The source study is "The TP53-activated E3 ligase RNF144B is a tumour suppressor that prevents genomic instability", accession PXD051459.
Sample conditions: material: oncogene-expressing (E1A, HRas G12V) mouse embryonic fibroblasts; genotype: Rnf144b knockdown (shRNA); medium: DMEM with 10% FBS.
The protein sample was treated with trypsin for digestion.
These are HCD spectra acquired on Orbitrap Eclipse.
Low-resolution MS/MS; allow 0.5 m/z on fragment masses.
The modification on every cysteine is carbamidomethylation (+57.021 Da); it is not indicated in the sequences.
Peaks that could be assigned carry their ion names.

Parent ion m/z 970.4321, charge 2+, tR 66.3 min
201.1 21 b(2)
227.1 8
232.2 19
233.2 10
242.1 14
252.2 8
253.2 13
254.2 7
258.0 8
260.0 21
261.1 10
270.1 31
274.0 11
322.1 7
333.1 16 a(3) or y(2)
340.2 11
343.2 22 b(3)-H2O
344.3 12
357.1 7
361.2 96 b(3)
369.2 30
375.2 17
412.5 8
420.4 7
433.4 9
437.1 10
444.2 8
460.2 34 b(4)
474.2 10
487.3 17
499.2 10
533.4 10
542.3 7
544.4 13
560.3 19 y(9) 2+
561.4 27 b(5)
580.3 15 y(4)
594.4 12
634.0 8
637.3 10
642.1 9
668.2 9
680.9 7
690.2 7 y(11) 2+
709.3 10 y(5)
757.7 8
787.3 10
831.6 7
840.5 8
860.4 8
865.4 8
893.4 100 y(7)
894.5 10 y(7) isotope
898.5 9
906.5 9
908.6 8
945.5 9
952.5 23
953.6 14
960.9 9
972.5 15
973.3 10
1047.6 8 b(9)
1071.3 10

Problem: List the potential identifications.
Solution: SLCVTPYPEPSECSWK
Reliability: 99%

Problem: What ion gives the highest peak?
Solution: The peak at m/z 893.4 is assigned to y(7), which represents the last 7 residues (PSECSWK), charge 1+.

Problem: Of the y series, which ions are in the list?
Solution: y4, y5, y7, y9 and y11.